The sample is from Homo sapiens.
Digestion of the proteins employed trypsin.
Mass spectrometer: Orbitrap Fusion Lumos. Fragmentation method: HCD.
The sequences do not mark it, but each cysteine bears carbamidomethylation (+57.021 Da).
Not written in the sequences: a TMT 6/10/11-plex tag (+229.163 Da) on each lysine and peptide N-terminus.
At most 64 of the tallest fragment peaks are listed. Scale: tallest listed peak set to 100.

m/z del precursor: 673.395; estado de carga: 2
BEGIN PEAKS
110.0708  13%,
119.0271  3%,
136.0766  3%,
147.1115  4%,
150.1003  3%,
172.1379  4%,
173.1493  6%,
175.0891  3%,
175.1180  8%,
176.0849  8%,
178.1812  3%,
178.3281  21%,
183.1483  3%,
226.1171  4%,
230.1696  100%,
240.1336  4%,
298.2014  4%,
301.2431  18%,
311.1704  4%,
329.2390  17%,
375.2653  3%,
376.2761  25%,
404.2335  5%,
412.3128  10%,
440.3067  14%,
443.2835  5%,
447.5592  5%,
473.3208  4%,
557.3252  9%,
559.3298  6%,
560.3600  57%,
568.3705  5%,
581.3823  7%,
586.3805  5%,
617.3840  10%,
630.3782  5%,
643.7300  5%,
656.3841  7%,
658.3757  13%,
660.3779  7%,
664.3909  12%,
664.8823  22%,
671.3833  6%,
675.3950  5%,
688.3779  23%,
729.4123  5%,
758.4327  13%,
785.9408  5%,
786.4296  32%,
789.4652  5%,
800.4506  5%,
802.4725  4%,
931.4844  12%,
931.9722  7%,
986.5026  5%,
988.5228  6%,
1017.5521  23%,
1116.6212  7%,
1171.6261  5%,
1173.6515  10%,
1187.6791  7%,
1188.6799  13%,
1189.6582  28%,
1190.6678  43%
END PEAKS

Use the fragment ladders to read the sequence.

Precursor: m/z 673.395; charge: 2+; neutral mass: 1344.775 Da.

Series: y; read from: C-terminus; start: water plus a proton (19.018):
y1 376.2761: +357.2583 = K(+229.16)
y3 560.3600: +184.0839 = a gap that fits P + S (order open)
y5 789.4652: +229.1052 = a gap that fits Q + T (order open)
y 1017.5521: +228.0869 = a gap that fits M + P, or N + N (order open)
The gap from the last y ion to the whole peptide (MH+) is 328.23, which corresponds to V with the terminal +229.16

The b series is read from the N-terminus and starts from a proton (1.007):
b1 329.2390: +328.2317 = V with the terminal +229.16
b 443.2835: +114.0445 = possibly N, or G + G
b 557.3252: +114.0417 = N
b 658.3757: +101.0505 = T
b 786.4296: +128.0539 = Q
(MH+ - H2O) less the final b ion: 541.34 = an unresolved gap

Result: V<114.0445>NTQ<184.0839>K, incomplete where a mass is shown.

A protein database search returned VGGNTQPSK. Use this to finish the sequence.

The gap of 114.0445 is GG, calculated 114.043.
The gap of 184.0839 is PS, calculated 184.085.
Total: 1344.777 Da calculated, 1344.775 Da from the precursor.

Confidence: 98%
Ion assignments:
- 230.1696: whole tag
- 560.3600: y3+
- 786.4296: b6+
- 376.2761: y1+
- 1017.5521: y8+
- 664.8823: precursor-NH3++
- 301.2431: a1+
- 329.2390: b1+
- 658.3757: b5+
- 758.4327: a6+
- 664.3909: precursor-H2O++
- 557.3252: b4+
- 443.2835: b3+
- 630.3782: a5+
- 789.4652: y5+